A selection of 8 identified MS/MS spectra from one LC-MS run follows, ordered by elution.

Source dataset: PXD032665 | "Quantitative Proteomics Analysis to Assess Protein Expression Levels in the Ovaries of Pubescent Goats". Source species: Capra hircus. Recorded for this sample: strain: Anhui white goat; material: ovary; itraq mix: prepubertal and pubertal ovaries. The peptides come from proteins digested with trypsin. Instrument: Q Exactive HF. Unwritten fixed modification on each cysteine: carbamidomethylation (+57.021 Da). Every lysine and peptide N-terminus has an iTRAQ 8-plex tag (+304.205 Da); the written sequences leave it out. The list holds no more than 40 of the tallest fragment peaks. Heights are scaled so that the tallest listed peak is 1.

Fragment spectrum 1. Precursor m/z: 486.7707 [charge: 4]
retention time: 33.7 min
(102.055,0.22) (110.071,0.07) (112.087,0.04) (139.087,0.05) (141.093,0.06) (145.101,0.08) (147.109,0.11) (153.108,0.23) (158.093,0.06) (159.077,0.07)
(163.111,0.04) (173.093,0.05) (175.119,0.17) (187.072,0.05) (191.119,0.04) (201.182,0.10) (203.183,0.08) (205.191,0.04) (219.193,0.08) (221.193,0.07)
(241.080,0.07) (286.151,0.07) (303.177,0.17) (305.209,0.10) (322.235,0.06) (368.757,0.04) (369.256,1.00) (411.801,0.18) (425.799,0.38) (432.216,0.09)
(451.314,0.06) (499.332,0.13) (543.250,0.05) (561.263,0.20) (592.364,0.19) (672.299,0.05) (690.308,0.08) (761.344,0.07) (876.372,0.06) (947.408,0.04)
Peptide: KLFADAEEEQR
ID confidence: 0.99
Modifications: only the fixed ones; Chemical formula: C71[13C]14H138N22[15N]2O27; Intensity explained: 67%; Cleavages seen: 10 of 10; Residues whose order the peaks leave open: none
Peak labels:
369.256 b1^2
425.799 b2^2
102.055 immonium E
561.263 y4
592.364 b5^2
175.119 y1
303.177 y2
499.332 b3^2
432.216 y3
690.308 y5
159.077 int(AD-28)
286.151 y2-17
761.344 y6
876.372 y7
158.093 y1-17
672.299 y5-18
543.250 y4-18
187.072 int(AD)
112.087 immonium R-17
947.408 y8

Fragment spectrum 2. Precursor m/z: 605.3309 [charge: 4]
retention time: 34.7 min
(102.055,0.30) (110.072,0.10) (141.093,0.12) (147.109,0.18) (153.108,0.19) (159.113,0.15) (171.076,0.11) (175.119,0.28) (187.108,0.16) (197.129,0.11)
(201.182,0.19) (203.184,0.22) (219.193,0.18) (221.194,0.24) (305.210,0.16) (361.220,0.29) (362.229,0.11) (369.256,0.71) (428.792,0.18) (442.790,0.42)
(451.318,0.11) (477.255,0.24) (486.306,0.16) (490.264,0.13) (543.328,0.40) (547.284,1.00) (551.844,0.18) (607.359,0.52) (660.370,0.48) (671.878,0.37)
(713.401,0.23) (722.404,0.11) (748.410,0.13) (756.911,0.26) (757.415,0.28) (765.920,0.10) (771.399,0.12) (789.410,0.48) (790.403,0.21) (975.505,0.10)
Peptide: KFSNQETSVEIGESVR
ID confidence: 0.99
Modifications: only the fixed ones; Chemical formula: C90[13C]14H172N28[15N]2O35; Intensity explained: 72%; Cleavages seen: 14 of 15; Residues whose order the peaks leave open: S14-V15
Peak labels:
547.284 y5
369.256 b1^2
607.359 b5^2
660.370 y6
789.410 y7
442.790 b2^2
543.328 b4^2
671.878 b6^2
102.055 immonium E
361.220 y3
757.415 b8-17^2
175.119 y1
756.911 b8-18^2
713.401 b7-18^2
187.108 int(SV)
305.210 cleaved tag
486.306 b3^2
159.113 int(SV-28)
490.264 y4
771.399 y7-18
722.404 b7^2
975.505 y9
765.920 b8^2

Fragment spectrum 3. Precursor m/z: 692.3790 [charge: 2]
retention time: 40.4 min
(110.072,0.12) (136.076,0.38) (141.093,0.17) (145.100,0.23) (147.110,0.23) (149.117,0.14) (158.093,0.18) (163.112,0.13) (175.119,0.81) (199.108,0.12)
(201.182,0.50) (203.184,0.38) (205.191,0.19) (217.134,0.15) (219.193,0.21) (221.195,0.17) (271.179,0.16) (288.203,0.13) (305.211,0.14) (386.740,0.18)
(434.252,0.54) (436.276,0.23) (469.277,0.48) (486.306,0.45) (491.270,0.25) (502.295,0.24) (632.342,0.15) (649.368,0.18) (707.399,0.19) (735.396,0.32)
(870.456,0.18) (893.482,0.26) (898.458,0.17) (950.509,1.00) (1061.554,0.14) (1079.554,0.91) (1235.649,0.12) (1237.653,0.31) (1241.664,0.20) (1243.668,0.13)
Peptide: EGPFYPTLR
ID confidence: 0.99
Modifications: only the fixed ones; Chemical formula: C58[13C]7H98N15[15N]O17; Intensity explained: 53%; Cleavages seen: 6 of 8; Residues whose order the peaks leave open: P3-F4, P6-T7
Peak labels:
950.509 y8
175.119 y1
434.252 b1
469.277 y4-17
486.306 y4
136.076 immonium Y
735.396 b4
893.482 y7
491.270 b2
707.399 a4
158.093 y1-17
649.368 y5
898.458 b5
271.179 y2-17
632.342 y5-17
305.211 cleaved tag
288.203 y2
199.108 int(PT)

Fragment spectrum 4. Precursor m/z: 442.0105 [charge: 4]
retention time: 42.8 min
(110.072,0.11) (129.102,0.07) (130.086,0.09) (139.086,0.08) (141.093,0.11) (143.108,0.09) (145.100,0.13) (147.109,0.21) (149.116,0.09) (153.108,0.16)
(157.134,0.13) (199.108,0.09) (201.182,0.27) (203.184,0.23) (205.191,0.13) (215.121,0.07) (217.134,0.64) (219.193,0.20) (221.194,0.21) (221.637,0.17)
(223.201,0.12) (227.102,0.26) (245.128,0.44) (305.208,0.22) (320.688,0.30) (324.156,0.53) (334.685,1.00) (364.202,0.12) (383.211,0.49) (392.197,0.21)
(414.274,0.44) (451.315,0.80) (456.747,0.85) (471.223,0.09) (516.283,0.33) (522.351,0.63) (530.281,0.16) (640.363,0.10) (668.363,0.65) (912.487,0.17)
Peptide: HPEPFFALAK
ID confidence: 0.99
Modifications: only the fixed ones; Chemical formula: C71[13C]14H129N19[15N]2O19; Intensity explained: 70%; Cleavages seen: 7 of 9; Residues whose order the peaks leave open: P2-E3, A7-L8
Peak labels:
334.685 b3^2
456.747 b5^2
451.315 y1
668.363 b3
217.134 int(PF-28)
522.351 y2
324.156 int(PEP)
383.211 b4^2
414.274 a1
245.128 int(PF)
227.102 int(PE)
392.197 int(PFF)
912.487 b5
221.637 b1^2
530.281 b6^2
110.072 immonium H
640.363 a3
199.108 int(PE-28)
471.223 int(PEPF)

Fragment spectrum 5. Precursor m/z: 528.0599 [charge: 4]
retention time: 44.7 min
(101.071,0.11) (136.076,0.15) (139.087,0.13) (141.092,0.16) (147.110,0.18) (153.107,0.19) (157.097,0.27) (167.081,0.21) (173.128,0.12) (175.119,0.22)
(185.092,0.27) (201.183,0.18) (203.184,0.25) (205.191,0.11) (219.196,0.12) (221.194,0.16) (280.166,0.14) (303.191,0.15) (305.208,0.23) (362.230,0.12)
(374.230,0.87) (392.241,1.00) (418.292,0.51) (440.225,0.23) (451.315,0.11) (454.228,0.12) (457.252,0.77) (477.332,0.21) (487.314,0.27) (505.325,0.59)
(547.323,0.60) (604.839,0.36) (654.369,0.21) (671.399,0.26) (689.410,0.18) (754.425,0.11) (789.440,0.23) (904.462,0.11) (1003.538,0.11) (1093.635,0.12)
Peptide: SIPSLVDGFKPGQR
ID confidence: 0.99
Modifications: only the fixed ones; Chemical formula: C81[13C]14H157N25[15N]2O26; Intensity explained: 57%; Cleavages seen: 9 of 13; Residues whose order the peaks leave open: G8-K10, P11-Q13
Peak labels:
392.241 b1
457.252 y4
547.323 y7^2
505.325 b2
604.839 y8^2
185.092 int(PS)
157.097 int(PS-28)
487.314 b2-18
671.399 b4-18
440.225 y4-17
175.119 y1
654.369 y9^2
167.081 int(PS-18)
477.332 a2
689.410 b4
1093.635 y7
754.425 y11^2
101.071 immonium Q

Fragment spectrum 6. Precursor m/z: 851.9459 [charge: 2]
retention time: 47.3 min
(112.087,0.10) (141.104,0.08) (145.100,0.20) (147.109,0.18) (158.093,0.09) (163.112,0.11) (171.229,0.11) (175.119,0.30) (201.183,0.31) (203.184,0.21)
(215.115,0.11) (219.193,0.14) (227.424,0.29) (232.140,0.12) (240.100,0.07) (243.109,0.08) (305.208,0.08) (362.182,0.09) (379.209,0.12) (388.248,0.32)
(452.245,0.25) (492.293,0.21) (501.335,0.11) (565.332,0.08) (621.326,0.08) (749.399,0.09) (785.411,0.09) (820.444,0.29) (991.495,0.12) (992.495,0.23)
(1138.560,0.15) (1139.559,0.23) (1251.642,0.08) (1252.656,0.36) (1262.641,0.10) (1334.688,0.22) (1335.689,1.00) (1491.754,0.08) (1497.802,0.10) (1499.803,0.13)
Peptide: M(+15.99)LFNQQELFGR
ID confidence: 0.99
Modifications: oxidation on M1; Chemical formula: C69[13C]7H119N20[15N]O21S; Intensity explained: 29%; Cleavages seen: 8 of 10; Residues whose order the peaks leave open: N4-Q5, Q6-E7
Peak labels:
175.119 y1
452.245 b1
492.293 y4
1138.560 y9
232.140 y2
991.495 y8
379.209 y3
215.115 y2-17
501.335 b2-64
112.087 immonium R-17
158.093 y1-17
749.399 y6
362.182 y3-17
565.332 b2
1251.642 y10

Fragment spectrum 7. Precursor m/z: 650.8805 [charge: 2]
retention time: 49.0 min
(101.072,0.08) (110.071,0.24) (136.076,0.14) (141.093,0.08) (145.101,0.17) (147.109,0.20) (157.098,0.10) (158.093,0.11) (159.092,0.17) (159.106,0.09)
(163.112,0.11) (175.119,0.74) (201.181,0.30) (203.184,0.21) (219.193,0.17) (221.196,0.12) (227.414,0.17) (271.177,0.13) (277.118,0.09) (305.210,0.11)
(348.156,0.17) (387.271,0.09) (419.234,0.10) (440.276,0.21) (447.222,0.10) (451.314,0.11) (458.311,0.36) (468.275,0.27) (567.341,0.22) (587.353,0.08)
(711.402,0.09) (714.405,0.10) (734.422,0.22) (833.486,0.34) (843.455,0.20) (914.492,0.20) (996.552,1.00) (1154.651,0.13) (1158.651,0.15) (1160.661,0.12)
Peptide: YVFEAVIR
ID confidence: 0.99
Modifications: only the fixed ones; Chemical formula: C55[13C]7H97N14[15N]O15; Intensity explained: 48%; Cleavages seen: 6 of 7; Residues whose order the peaks leave open: V6-I7
Peak labels:
175.119 y1
458.311 y4
833.486 y7
468.275 b1
567.341 b2
734.422 y6
440.276 a1
914.492 b5
843.455 b4
348.156 int(FEA)
136.076 immonium Y
271.177 y2-17
158.093 y1-17
714.405 b3
447.222 int(VFEA)
387.271 y3
277.118 int(FE)
587.353 y5

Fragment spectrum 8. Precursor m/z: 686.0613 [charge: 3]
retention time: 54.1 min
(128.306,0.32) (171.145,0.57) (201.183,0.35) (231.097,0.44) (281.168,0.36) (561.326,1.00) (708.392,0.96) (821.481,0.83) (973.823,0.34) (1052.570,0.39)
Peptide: GAQFLTELAPLCK
ID confidence: 0.90
Modifications: only the fixed ones; Chemical formula: C79[13C]14H154N22[15N]2O25S; Intensity explained: 58%; Cleavages seen: 3 of 12; Residues whose order the peaks leave open: G1-Q3, T6-K13
Peak labels:
561.326 b3
708.392 b4
821.481 b5
231.097 int(TE)